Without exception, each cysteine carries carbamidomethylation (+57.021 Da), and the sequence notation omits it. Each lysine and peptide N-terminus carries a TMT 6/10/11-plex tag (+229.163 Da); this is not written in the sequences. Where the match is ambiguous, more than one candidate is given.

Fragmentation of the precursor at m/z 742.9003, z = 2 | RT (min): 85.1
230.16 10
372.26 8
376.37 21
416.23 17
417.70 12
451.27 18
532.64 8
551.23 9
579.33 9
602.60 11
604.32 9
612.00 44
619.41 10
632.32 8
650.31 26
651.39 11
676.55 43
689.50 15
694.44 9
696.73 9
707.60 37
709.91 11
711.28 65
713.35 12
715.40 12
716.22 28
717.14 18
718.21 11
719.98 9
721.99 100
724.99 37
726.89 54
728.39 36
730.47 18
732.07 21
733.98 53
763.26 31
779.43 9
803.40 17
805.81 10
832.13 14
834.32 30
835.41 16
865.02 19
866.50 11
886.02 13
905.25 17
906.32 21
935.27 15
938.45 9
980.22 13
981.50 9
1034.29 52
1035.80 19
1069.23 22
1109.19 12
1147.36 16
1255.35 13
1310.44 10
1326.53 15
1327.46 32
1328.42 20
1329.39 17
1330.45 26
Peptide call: GEYALAAELYR
Confidence: very high
Modifications: only the fixed ones; Formula: C65[13C]4H106N15[15N]O20; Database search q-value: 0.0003; Precursor neutral mass: 1483.786 Da; Residues the ladder does not order: G1-E2
Identified fragments: 721.99 (y6) | 733.98 (p-H2O++) | 1034.29 (b8) | 763.26 (b5) | 834.32 (b6) | 650.31 (b4) | 1069.23 (y9) | 906.32 (y8) | 451.27 (y3) | 905.25 (b7) | 416.23 (b2) | 1147.36 (b9) | 651.39 (b4 isotope) | 1310.44 (b10) | 579.33 (b3) | 551.23 (a3)

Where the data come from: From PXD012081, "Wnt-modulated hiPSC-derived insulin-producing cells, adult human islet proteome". Taxonomy: Homo sapiens. Sample details: run type: fraction series; material: hiPSC-derived pancreatic endocrine cells and adult pancreatic islets (mixed in TMT pool); extract: basic pH reversed-phase peptide fraction. Digestion: trypsin. Instrument used: Orbitrap Fusion. Fragmentation used: CID. MS2 resolution: low (0.5 m/z tolerance).